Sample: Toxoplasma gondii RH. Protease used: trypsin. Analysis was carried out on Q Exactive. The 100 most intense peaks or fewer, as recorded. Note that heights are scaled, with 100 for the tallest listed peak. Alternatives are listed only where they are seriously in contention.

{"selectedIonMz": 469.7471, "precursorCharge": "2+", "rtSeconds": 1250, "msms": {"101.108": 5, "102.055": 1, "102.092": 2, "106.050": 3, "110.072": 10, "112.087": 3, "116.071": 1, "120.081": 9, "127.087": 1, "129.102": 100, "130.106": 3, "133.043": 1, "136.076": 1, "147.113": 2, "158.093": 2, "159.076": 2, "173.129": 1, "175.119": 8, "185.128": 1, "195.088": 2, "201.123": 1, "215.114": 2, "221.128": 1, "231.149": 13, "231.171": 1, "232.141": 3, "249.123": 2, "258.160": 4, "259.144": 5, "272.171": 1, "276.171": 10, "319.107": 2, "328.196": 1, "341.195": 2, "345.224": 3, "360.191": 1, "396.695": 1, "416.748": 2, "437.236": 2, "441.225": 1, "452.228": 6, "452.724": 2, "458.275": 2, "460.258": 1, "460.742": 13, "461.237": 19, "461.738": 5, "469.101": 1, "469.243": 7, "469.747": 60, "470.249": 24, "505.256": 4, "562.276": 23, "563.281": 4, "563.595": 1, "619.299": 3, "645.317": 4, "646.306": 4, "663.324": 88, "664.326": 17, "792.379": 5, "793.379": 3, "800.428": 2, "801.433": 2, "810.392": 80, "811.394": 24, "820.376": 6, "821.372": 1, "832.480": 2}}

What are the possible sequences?
KFTGC[+57.0215]IGR (confidence 0.99)

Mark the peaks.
{"101.108": "a1", "112.087": "imm R-NH3", "120.081": "imm F", "133.043": "imm C(cam)", "158.093": "y1-NH3", "159.076": "internal TG", "175.119": "y1", "215.114": "y2-NH3", "221.128": "internal FT-CO", "232.141": "y2", "249.123": "internal FT", "258.160": "b2-H2O", "259.144": "b2-NH3", "276.171": "b2", "319.107": "internal TGC[+57.0215]", "328.196": "y3-NH3", "345.224": "y3", "360.191": "b3-NH3", "396.695": "y7-H2O++", "460.742": "p-H2O++", "461.237": "p-NH3++", "461.738": "p-NH3++ 13C", "469.747": "p++", "470.249": "p++ 13C", "505.256": "y4", "562.276": "y5", "563.281": "y5 13C", "645.317": "y6-H2O", "663.324": "y6", "664.326": "y6 13C", "792.379": "y7-H2O", "793.379": "y7-H2O 13C", "810.392": "y7", "811.394": "y7 13C"}